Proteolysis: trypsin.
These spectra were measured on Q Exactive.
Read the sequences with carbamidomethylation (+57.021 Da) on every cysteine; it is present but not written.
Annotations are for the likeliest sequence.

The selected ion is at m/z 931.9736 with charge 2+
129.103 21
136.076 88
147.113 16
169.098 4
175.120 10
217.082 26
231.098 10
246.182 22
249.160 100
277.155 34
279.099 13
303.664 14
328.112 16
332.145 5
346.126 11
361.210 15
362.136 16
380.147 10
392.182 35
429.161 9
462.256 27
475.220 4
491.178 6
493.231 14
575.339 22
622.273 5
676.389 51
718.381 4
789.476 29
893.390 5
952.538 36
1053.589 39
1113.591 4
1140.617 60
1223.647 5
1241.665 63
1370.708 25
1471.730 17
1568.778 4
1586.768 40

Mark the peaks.
249.16 (a2), 136.08 (Imm-Y), 1241.67 (y11), 1140.62 (y10), 676.39 (y6), 1053.59 (y9), 952.54 (y8), 392.18 (b3), 277.16 (b2), 789.48 (y7), 462.26 (y4), 217.08 (int. DT), 1370.71 (y12), 246.18 (y2), 575.34 (y5), 129.10 (y1-H2O), 328.11 (int. DTE-H2O), 362.14 (int. YDT-H2O), 147.11 (y1), 361.21 (y3), 493.23 (b4), 279.10 (int. YD), 346.13 (int. DTE), 380.15 (int. YDT), 231.10 (int. TE), 1223.65 (y11-H2O), 622.27 (b5), 332.15 (int. TET), 893.39 (b8-H2O), 475.22 (b4-H2O), 1568.78 (y14-H2O)

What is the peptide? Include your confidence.
LYDTETSTYITLTDVK (99%)